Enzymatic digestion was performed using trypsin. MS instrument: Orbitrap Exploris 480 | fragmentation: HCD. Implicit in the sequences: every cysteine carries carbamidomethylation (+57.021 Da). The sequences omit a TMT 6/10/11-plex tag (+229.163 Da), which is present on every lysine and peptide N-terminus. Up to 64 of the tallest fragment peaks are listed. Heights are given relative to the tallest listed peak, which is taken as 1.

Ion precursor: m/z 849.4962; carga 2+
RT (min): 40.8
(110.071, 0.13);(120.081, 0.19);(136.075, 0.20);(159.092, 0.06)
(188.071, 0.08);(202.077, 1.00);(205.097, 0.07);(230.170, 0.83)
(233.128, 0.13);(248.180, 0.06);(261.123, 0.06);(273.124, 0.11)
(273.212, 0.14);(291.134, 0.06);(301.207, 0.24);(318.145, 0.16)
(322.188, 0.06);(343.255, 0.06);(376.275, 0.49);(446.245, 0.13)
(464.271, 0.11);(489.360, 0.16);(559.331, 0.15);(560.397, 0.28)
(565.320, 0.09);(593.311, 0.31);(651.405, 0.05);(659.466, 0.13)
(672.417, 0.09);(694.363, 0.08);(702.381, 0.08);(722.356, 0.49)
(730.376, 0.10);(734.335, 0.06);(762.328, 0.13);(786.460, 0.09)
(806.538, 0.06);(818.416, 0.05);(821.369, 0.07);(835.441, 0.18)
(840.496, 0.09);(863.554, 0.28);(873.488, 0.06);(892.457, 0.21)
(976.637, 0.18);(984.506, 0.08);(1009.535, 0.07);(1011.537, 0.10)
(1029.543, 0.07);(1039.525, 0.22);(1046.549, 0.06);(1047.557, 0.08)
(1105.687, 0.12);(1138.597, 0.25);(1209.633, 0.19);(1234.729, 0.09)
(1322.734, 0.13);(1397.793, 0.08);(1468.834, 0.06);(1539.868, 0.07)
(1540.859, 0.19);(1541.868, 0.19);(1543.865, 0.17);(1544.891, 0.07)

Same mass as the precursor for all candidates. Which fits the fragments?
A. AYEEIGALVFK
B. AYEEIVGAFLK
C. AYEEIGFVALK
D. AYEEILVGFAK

C, AYEEIGFVALK.

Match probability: 99%
Fragment annotation: 376.275 [y(1)], 489.360 [y(2)], 560.397 [y(3)], 659.466 [y(4)], 806.538 [y(5)], 863.554 [y(6)], 976.637 [y(7)], 1105.687 [y(8)], 1234.729 [y(9)], 1397.793 [y(10)], 301.207 [b(1)], 464.271 [b(2)], 593.311 [b(3)], 722.356 [b(4)], 835.441 [b(5)], 892.457 [b(6)], 1039.525 [b(7)], 1138.597 [b(8)], 1209.633 [b(9)], 1322.734 [b(10)], 273.212 [a(1)], 565.320 [a(3)], 694.363 [a(4)], 1011.537 [a(7)], 840.496 [parent-H2O 2+], 205.097 [internal GF], 120.081 [immonium F], 136.075 [immonium Y], 230.170 [tag ion]